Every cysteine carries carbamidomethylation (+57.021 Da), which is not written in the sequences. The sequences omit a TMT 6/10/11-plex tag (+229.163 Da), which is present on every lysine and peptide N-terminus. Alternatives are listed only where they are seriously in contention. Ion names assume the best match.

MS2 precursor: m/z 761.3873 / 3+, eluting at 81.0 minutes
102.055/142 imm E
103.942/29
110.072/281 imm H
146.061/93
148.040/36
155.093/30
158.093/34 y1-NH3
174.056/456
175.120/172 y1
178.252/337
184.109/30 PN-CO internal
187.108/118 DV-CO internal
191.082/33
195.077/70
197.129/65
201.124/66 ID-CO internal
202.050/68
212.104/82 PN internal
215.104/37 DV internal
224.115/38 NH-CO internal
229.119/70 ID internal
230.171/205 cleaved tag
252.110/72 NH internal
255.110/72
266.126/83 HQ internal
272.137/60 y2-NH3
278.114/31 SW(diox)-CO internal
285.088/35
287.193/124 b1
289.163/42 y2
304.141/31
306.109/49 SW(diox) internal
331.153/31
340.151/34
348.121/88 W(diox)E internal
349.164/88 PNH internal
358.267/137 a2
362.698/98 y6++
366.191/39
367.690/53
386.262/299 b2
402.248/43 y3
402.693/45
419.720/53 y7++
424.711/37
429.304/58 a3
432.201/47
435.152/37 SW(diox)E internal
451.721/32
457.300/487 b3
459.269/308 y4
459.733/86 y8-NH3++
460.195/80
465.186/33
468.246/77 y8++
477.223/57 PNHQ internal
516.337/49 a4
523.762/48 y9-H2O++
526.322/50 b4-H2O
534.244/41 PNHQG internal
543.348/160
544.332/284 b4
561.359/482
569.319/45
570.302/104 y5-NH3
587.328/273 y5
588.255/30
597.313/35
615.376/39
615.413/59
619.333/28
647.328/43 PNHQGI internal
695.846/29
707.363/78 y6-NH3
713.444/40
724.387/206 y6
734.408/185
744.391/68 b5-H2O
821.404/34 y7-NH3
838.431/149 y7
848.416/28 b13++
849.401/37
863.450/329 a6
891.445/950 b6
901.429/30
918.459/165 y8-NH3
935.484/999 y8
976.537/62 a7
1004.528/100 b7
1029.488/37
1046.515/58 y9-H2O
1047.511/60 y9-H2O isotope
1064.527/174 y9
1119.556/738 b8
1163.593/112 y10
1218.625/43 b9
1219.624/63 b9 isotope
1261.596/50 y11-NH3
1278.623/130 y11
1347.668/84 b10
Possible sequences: {"GVASW(diox)EIDVEPNHQGINR": "high"}
PTMs: dioxidation on W5
Molecular formula: C95[13C]4H153N28[15N]O33
Calculated mass: 2281.1290 Da
Share of listed intensity explained: 75%
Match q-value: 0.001
Organism: Desulfitobacterium hafniense

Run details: Biological source: Desulfitobacterium hafniense DCB-2. Conditions of this sample: strain: DCB-2; material: cells; extract: OFF-Gel peptide fraction; fraction: 03. Proteins were cut into peptides with trypsin. Note that the data were acquired on Orbitrap Fusion Lumos with HCD fragmentation.